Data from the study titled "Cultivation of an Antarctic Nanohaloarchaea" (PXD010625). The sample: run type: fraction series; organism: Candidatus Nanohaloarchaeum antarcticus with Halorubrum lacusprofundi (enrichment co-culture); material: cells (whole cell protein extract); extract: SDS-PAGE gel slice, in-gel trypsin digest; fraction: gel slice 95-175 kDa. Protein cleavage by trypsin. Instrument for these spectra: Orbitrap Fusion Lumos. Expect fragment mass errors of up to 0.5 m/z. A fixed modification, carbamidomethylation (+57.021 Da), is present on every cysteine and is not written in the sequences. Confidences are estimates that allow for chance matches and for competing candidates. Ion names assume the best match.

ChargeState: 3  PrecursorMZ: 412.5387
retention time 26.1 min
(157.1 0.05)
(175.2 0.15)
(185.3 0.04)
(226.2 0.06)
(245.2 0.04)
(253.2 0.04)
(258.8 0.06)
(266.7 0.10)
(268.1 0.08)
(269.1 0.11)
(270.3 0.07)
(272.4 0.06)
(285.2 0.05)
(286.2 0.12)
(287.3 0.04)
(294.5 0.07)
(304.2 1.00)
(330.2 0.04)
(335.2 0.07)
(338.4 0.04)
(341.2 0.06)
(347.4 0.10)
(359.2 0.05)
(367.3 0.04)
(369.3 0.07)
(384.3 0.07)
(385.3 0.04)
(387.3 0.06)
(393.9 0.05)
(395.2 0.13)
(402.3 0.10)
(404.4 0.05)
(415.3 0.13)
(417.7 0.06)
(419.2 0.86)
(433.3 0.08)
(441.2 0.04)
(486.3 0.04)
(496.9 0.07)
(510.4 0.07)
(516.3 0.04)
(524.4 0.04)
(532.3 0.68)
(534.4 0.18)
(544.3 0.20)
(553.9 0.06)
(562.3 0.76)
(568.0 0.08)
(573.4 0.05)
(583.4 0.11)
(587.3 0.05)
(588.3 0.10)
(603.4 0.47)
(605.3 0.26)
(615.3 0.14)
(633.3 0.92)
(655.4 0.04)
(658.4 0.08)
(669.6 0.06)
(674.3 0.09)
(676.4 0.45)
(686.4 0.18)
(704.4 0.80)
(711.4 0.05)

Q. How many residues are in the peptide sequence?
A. It contains 10 residues.

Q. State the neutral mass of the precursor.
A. It comes to 1234.594 Da, via (m/z − 1.00728) × 3.

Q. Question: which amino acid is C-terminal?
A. Arginine, R.

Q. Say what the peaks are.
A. 304.2 (y2), 633.3 (b5), 419.2 (y3), 704.4 (b6), 562.3 (b4), 532.3 (y4), 603.4 (y5), 544.3 (b4-H2O), 686.4 (b6-H2O), 175.2 (y1), 615.3 (b5-H2O), 415.3 (b3-H2O), 286.2 (b2), 269.1 (b2-NH3), 402.3 (y7^2), 266.7 (y4^2), 674.3 (y6), 433.3 (b3), 268.1 (b2-H2O), 553.9 (y9^2), 157.1 (y1-H2O)

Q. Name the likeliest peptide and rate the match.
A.
1. ERFEAALDER	very high, 99%

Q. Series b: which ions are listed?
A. b2, b3, b4, b5 and b6.

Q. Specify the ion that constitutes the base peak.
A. Assignment for m/z 304.2: y2, i.e. the last 2 residues (ER), charge 1+.

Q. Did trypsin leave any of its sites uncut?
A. Count: 1. Location: after R2.

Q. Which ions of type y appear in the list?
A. y1, y2, y3, y4, y5, y6, y7 and y9.